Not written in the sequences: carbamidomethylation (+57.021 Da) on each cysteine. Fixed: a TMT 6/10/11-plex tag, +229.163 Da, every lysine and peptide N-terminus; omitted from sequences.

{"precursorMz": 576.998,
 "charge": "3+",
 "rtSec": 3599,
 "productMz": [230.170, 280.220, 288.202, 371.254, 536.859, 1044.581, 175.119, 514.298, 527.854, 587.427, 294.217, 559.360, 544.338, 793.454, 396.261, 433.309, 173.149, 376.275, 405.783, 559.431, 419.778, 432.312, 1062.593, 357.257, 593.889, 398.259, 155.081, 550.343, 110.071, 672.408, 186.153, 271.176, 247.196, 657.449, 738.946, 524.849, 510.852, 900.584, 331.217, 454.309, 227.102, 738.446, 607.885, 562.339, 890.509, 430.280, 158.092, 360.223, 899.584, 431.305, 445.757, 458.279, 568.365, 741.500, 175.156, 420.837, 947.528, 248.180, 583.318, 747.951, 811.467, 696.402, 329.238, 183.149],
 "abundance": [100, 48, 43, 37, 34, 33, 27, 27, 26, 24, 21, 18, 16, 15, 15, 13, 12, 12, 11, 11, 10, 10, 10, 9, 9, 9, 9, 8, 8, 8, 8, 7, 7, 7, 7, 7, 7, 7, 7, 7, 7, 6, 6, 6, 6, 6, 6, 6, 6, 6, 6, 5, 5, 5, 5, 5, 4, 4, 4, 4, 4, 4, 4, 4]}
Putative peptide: KPGPPLS[+79.9663]PEIR
P(correct): 0.99
Could also be: -
PTMs: phosphorylation on S7 | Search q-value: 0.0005 | Protein: Chromosome alignment-maintaining phosphoprotein 1 (CHAMP1, Q96JM3) | Location: 421-431 | Protein's organism: Homo sapiens | Precursor neutral mass: 1727.972 Da | Residues the ladder does not order: P2-G3, P5-L6, P8-E9
Identified fragments: 230.170 intact tag, 288.202 y2, 371.254 b3^2, 1044.581 y10-98, 175.119 y1, 514.298 y4, 587.427 b1, 294.217 b1^2, 559.360 b7-98^2, 544.338 prec-98^3, 793.454 y7-98, 559.431 a1, 419.778 b4^2, 155.081 internal PG, 672.408 b9-98^2, 271.176 y2-17, 524.849 b6^2, 227.102 internal PE, 607.885 b8-98^2, 890.509 y8-98, 158.092 y1-17, 445.757 y8-98^2, 741.500 b3, 947.528 y9-98, 583.318 y5-98, 696.402 y6-98

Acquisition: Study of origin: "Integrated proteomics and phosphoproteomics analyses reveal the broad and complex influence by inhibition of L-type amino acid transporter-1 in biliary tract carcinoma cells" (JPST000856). The sample material stems from Homo sapiens. The proteins were cleaved with trypsin. Spectra were acquired on Q Exactive.